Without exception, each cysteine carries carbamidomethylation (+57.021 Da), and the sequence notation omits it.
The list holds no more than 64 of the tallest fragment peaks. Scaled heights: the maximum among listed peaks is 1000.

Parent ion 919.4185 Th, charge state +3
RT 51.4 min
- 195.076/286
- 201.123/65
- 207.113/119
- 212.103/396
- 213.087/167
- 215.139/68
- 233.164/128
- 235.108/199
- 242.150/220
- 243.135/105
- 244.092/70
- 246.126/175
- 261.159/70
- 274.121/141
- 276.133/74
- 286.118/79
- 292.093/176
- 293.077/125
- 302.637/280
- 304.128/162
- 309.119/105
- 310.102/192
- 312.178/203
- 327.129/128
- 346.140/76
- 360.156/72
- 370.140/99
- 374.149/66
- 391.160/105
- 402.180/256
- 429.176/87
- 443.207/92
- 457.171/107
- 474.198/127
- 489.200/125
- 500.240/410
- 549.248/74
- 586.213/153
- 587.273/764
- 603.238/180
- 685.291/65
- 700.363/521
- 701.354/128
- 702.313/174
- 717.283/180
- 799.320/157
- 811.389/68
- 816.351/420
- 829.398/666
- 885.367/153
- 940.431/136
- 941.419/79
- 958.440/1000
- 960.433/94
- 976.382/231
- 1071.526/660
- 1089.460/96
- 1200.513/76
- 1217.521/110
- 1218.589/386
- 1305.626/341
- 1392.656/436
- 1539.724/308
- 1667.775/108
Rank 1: NPDFENVCLQFSSFLEELSGMHR
Match probability: 98%
Modified residues: only the fixed ones
Elemental formula: C120H178N32O39S2
Monoisotopic mass: 2755.2370 Da
Intensity explained: 87%
Source protein: DCC interacting protein 13 beta (EmuJ_000769900, A0A068Y5Q7)
Protein positions: 76-98
Species: Echinococcus multilocularis
Order not shown by the fragments: N1-P2, G20-M21, H22-R23
Assignments: 958.44 y8, 587.27 y5, 829.40 y7, 1071.53 y9, 700.36 y6, 1392.66 y12, 816.35 b7, 500.24 y4, 212.10 b2, 1218.59 y10, 1305.63 y11, 1539.72 y13, 195.08 b2-NH3, 402.18 internal CLQ, 976.38 b8, 242.15 internal LQ, 312.18 y2, 235.11 internal FS, 310.10 b3-NH3, 603.24 b5, 717.28 b6, 246.13 internal CL-CO, 702.31 internal PDFENV, 213.09 internal PD, 799.32 b7-NH3, 586.21 b5-NH3, 274.12 internal CL, 940.43 y8-H2O, 233.16 internal FL-CO, 327.13 b3, 474.20 b4, 489.20 internal PDFE, 207.11 internal FS-CO, 1217.52 b10, 1667.78 y14, 457.17 b4-NH3, 309.12 b3-H2O, 243.14 internal LE, 391.16 internal FEN, 1089.46 b9, 941.42 y8-NH3, 276.13 internal QF, 549.25 internal CLQF, 360.16 internal PDF, 244.09 internal EN, 261.16 internal FL, 215.14 internal LE-CO, 811.39 y7-H2O, 374.15 internal NVC, 201.12 internal LS

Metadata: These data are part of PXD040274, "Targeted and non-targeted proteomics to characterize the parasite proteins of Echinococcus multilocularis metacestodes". Source species: Echinococcus multilocularis. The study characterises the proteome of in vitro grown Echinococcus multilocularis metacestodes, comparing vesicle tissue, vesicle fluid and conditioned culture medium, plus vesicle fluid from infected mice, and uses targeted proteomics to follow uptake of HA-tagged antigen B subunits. The sample: material: metacestode vesicle tissue; method: nanoLC C18, Q Exactive, data-dependent label-free. The protease used was trypsin. Note that fragmentation was by HCD.